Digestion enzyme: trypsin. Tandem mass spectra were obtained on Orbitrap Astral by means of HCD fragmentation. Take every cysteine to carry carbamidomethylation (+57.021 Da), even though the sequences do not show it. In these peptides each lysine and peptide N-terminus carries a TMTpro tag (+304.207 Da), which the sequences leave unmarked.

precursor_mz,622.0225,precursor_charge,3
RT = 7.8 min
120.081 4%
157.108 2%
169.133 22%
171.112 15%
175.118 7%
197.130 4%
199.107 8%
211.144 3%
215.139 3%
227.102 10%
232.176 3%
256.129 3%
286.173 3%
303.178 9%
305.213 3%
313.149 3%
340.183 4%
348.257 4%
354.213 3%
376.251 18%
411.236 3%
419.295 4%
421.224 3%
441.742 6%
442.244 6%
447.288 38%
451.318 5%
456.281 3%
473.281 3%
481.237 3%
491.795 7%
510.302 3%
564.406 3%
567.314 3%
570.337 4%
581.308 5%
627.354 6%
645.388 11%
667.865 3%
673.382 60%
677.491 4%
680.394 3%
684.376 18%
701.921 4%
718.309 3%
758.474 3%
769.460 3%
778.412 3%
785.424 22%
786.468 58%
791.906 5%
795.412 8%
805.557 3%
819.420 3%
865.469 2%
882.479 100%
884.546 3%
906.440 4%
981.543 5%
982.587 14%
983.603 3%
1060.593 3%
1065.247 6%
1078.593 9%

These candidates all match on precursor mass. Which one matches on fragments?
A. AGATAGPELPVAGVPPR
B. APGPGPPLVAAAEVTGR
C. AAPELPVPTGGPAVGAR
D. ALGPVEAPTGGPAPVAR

(C)

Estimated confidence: almost certain, 99%
Fragment assignments: 882.479 = y10; 673.382 = b4; 786.468 = b5; 447.288 = b2; 169.133 = int PV-28; 785.424 = y9; 376.251 = b1; 684.376 = y8; 171.112 = int AV; 982.587 = b7; 645.388 = a4; 227.102 = int PE; 303.178 = y3; 1078.593 = y12; 199.107 = int PT; 175.118 = y1; 442.244 = y10^2+ isotope; 627.354 = y7; 441.742 = y10^2+; 981.543 = y11; 570.337 = y6; 419.295 = a2; 197.130 = int PV; 348.257 = a1; 340.183 = int PEL; 481.237 = int PTGGPA; 758.474 = a5; 313.149 = int PTGG; 256.129 = int PTG; 211.144 = int LP; 1060.593 = y12-18; 473.281 = y5; 305.213 = cleaved tag; 157.108 = y1-18